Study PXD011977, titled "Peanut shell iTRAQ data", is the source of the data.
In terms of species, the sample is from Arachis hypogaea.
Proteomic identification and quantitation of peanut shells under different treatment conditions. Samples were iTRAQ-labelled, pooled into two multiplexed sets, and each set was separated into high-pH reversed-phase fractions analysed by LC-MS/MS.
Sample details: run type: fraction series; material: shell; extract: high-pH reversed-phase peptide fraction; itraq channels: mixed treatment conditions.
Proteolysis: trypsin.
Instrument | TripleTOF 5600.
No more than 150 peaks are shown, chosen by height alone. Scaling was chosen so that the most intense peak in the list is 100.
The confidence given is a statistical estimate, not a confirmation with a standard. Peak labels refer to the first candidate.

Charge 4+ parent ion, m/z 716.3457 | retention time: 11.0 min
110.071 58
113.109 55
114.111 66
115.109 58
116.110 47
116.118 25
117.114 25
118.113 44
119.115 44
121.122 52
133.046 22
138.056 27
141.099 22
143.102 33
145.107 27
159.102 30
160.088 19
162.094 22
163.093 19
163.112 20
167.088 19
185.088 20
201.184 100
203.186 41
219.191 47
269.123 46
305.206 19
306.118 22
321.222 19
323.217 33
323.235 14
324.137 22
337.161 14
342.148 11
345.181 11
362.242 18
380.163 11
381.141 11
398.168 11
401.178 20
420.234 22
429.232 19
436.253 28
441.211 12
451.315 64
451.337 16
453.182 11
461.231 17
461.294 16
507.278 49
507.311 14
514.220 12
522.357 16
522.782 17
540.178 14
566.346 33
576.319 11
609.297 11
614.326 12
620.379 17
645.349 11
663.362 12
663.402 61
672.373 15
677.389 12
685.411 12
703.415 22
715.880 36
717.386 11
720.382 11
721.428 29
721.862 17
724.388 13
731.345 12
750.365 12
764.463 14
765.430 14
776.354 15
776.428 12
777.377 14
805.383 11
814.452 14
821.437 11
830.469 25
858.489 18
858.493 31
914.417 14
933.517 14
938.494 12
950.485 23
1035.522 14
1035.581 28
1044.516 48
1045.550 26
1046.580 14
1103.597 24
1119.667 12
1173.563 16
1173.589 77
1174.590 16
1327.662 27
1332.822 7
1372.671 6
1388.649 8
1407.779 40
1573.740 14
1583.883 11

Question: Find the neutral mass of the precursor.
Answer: Neutral mass = 4 × (m/z − 1.00728) = 2861.354 Da.

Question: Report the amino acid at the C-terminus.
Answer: Lysine [K].

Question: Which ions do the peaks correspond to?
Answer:
y1 +K[iTRAQ8plex] 451.315
y2 +D 566.346
y3 +P 663.402
y6 +SST 938.494
y7 +P 1035.581
b1 +[iTRAQ8plex]-M 436.253
b3 +AI 620.379
b4 +T 721.428
b5 +H 858.489
b7(2+) +AD 522.782
b8 +E 1173.589
b10 +PG 1327.662
b14(2+) 914.417
b4-H2O 703.415
internal PGN 269.123
internal EPGN 398.168
imm H 110.071
reporter ion 113.109
reporter ion 114.111
reporter ion 115.109
reporter ion 116.110
reporter ion 116.118
reporter ion 117.114
reporter ion 118.113
reporter ion 119.115
reporter ion 121.122
b8+i 1174.590

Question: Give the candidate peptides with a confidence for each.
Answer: [iTRAQ8plex]-MAITHADEPGNC[Carbamidomethyl]PEPSSTPDK[iTRAQ8plex]
Confidence: almost certain, 99%

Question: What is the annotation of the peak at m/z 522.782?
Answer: The signal at m/z 522.782 is annotated b7(2+): the first 7 residues (MAITHAD), charge 2+.

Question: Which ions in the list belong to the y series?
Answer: y1, y2, y3, y6 and y7.

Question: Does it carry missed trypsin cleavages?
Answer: No site was missed.

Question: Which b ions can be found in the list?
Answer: b1, b3, b4, b5, b7, b8, b10 and b14.